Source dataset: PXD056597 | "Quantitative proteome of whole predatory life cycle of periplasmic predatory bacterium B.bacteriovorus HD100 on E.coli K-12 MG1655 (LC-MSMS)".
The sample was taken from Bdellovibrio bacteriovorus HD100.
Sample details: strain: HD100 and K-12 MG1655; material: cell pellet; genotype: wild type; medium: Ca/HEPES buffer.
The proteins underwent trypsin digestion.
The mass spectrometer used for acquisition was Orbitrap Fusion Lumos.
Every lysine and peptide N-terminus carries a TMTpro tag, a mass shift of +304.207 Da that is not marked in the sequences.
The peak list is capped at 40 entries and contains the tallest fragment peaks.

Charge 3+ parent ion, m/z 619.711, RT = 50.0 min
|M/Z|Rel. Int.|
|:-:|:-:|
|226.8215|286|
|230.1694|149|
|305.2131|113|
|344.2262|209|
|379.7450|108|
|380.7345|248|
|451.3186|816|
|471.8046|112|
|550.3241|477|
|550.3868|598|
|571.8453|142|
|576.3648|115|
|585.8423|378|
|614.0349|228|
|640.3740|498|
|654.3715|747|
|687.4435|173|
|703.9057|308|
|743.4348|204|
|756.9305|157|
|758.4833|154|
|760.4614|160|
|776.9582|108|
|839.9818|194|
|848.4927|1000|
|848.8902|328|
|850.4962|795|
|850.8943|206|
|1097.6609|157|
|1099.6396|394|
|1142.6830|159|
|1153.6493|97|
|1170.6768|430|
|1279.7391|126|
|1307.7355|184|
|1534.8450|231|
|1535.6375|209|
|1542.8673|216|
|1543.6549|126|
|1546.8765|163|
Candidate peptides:
  GRLEPIEAHVK [0.99]
PTMs: only the fixed ones | Explained intensity: 56% | Bond coverage: 5 of 10 | Source protein: Dipeptidyl anminopeptidase (Bd2519, Q6MK90) | Protein's organism: Bdellovibrio bacteriovorus | Observed mass: 1856.111 Da | Order taken from the database: G1-E4, P5-E7
Peak annotations: 451.3186 is y(1), 550.3868 is y(2), 687.4435 is y(3), 344.2262 is y(3)^2, 758.4833 is y(4), 379.7450 is y(4)^2, 1097.6609 is y(7), 760.4614 is b(4), 380.7345 is b(4)^2, 1099.6396 is b(7), 550.3241 is b(7)^2, 1170.6768 is b(8), 585.8423 is b(8)^2, 1307.7355 is b(9), 654.3715 is b(9)^2, 703.9057 is b(10)^2, 743.4348 is b(4)-NH3, 1153.6493 is b(8)-NH3, 1142.6830 is a(8), 1279.7391 is a(9), 614.0349 is prec-NH3^3, 305.2131 is whole tag